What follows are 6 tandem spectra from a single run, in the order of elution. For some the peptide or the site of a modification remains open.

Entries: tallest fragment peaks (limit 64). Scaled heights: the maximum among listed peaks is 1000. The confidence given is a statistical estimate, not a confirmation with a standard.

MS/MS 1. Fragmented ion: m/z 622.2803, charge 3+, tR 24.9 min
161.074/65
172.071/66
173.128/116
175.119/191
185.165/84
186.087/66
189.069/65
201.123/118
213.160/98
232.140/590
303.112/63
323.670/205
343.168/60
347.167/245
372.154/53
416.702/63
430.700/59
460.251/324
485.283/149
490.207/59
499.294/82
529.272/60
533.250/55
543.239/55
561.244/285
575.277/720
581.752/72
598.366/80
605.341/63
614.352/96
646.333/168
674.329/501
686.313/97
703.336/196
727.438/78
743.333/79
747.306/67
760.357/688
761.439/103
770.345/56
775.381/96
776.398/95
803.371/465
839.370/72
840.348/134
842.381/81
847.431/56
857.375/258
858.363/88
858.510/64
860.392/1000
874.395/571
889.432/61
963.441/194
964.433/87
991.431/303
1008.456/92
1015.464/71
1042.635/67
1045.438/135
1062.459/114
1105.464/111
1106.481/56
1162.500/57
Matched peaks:
mz,ion
175.119,y1 +R
232.140,y2 +G
347.167,y3 +D
460.251,y4 +L
575.277,y5 +D
703.336,y6 +Q
760.357,y7 +G
874.395,y8 +N
1062.459,y10 +GM
490.207,b4
561.244,b5 +A
674.329,b6 +I
803.371,b7 +E
860.392,b8 +G
430.700,b8^2
991.431,b9 +M
1162.500,b11 +NG
581.752,b11^2
686.313,y6-NH3
343.168,y6-H2O^2
743.333,y7-NH3
857.375,y8-NH3
1045.438,y10-NH3
543.239,b5-H2O
842.381,b8-H2O
533.250,a5
646.333,a6
775.381,a7
963.441,a9
161.074,int GM-CO
172.071,int NG
186.087,int GQ
189.069,int GM
303.112,int GMN
Best match: SMRDAIEGMNGQDLDGR
Confidence: 80%
Other possibilities: AM(ox)RDAIEGMNGQDLDGR - 5%
Different peptides fit this precursor.
Observed mass: 1863.819 Da

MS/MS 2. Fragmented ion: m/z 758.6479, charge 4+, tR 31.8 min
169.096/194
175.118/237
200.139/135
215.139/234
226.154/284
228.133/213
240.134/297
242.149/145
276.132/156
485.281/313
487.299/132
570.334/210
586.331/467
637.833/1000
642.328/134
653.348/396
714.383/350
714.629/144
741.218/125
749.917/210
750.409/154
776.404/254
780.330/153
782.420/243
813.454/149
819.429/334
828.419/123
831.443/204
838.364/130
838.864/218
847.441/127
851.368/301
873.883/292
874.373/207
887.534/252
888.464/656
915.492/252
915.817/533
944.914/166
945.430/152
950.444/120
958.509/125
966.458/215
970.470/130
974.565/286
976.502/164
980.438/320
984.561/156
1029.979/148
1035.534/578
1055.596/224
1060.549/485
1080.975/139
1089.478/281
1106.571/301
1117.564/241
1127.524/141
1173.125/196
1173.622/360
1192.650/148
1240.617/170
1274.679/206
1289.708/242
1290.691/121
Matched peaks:
mz,ion
175.118,y1 +R
487.299,y4 +ALQ
984.561,y8
1055.596,y9 +A
1192.650,y10 +H
1060.549,y18^2
1173.125,y20^2 +PK
782.420,y20^3
915.492,y24^3
1173.622,y20^2 isotope
Best match: ASQGTLQPKPEQESILMHAQQQIALQR picked at isotope +1
Confidence: 55%
Other possibilities: ASQGTLQ(deam)PKPEQESILMHAQQQIALQR - 20%; ASQ(deam)GTLQPKPEQESILMHAQQQIALQR - 15%
The extra dalton could be deamidation or an isotope peak.
Observed mass: 3030.562 Da (M+1 peak)

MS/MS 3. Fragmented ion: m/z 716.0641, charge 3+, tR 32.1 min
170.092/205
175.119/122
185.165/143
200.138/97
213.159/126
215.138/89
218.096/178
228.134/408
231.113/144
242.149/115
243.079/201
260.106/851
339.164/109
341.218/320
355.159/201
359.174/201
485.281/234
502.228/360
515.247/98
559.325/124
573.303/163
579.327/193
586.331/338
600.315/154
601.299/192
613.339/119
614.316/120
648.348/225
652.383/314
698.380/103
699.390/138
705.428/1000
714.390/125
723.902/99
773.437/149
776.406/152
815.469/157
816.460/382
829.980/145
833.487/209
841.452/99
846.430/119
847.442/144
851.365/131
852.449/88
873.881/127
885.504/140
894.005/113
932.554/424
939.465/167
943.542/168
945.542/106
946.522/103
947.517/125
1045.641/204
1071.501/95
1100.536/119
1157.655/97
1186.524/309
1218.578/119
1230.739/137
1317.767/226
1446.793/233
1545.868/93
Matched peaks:
mz,ion
175.119,y1 +R
1446.793,y12
723.902,y12^2
1545.868,y13 +V
773.437,y13^2
829.980,y14^2 +I
894.005,y15^2 +Q
359.174,b3 +SRD
600.315,b5 +QI
699.390,b6 +V
885.504,y15-NH3^2
Best match: SRDQIVNLHYM(ox)LSKAVVR picked at isotope +1
Confidence: 30%
Observed mass: 2145.170 Da (M+1 peak)

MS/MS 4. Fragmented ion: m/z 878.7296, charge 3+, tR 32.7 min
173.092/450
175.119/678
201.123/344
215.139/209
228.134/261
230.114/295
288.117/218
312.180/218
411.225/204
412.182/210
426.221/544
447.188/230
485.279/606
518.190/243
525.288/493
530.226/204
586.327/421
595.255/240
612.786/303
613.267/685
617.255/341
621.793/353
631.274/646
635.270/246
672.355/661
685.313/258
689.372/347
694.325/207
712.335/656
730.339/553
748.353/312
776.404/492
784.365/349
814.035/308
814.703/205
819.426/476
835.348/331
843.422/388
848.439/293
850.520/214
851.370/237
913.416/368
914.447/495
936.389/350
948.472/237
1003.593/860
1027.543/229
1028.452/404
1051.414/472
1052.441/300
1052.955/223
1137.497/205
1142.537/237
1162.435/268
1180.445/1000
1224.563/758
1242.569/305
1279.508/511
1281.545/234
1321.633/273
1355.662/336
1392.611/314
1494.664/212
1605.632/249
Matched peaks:
mz,ion
175.119,y1 +R
835.348,y7
936.389,y8 +T
1051.414,y9 +D
1180.445,y10 +E
1279.508,y11 +V
1392.611,y12 +L
685.313,b6
784.365,b7 +V
913.416,b8 +E
1028.452,b9 +D
1242.569,b11 +LT
621.793,b11^2
1355.662,b12 +L
1162.435,y10-H2O
1224.563,b11-H2O
612.786,b11-H2O^2
613.267,b11-NH3^2
Best match: HYGVNNVEDLTLVEDTNNEGMN(deam)R
Confidence: 55%
Other possibilities: HYGVNNVEDLTLVEDTNN(deam)EGMNR - 25%; HYGVNNVEDLTLVEDTN(deam)NEGMNR - 15%
The fragments leave the site open.
Observed mass: 2633.167 Da

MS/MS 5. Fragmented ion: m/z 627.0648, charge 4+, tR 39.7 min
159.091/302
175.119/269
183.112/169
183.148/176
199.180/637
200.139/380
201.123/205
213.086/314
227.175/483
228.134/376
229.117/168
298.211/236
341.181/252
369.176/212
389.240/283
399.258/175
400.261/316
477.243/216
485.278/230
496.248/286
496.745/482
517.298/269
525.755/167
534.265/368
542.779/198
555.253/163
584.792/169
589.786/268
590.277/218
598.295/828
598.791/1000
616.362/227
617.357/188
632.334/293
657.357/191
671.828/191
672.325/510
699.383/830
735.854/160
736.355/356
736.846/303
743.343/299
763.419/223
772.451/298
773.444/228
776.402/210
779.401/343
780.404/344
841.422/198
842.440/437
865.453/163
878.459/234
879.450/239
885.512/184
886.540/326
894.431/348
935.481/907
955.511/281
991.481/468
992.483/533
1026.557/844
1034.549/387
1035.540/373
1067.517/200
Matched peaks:
mz,ion
389.240,y3 +LEK
517.298,y4 +Q
616.362,y5 +V
878.459,y7 +DF
935.481,y8 +G
1034.549,y9 +V
672.325,y17^3
743.343,b6
477.243,b8^2 +PL
1067.517,b9 +N
534.265,b9^2
598.295,b10^2 +Q
671.828,b11^2 +F
736.355,b12^2 +Q(deam)
525.755,b9-NH3^2
589.786,b10-NH3^2
Best match: KYQAHDPLNQFQ(deam)VGDFVQLEK
Confidence: 55%
Other possibilities: KYQAHDPLNQFQVGDFVQLEK picked at isotope +1 - 20%; KYQAHDPLNQ(deam)FQVGDFVQLEK - 15%
Observed mass: 2504.230 Da

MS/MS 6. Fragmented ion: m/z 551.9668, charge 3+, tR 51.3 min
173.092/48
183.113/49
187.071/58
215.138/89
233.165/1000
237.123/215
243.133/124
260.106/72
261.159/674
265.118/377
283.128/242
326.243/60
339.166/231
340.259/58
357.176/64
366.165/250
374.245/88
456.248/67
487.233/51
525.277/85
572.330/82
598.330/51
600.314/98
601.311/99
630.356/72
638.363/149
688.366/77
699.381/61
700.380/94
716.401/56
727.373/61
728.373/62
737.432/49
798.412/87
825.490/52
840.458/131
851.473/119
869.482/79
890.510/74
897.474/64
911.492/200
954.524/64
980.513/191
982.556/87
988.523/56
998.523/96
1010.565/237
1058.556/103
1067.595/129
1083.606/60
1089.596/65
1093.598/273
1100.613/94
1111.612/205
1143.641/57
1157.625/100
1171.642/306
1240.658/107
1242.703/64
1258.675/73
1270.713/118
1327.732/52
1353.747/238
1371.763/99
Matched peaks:
mz,ion
283.128,y2 +YT
261.159,b2 +IF
374.245,b3 +L
716.401,b6 +ENV
1100.613,b9 +IRD
1171.642,b10 +A
1270.713,b11 +V
1371.763,b12 +T
265.118,y2-H2O
366.165,y3-H2O
688.366,y12-H2O^2
699.381,b6-NH3
1353.747,b12-H2O
233.165,a2
187.071,int DA
215.138,int LE-CO
243.133,int LE
339.166,int LEN-H2O
357.176,int LEN
456.248,int LENV
Best match: IFLENVIRDAVTYT
Confidence: 99%
Error: +0.7 ppm
Bonds covered: 7 of 13
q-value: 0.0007
Observed mass: 1652.879 Da

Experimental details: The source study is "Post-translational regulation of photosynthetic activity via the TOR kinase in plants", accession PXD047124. Sample from Nicotiana benthamiana. Conditions of this sample: material: leaf; treatment: AZD-8055 (TOR inhibitor); dose: 10 µM. The protein sample was treated with trypsin for digestion. Instrument: Q Exactive (fragmentation by HCD).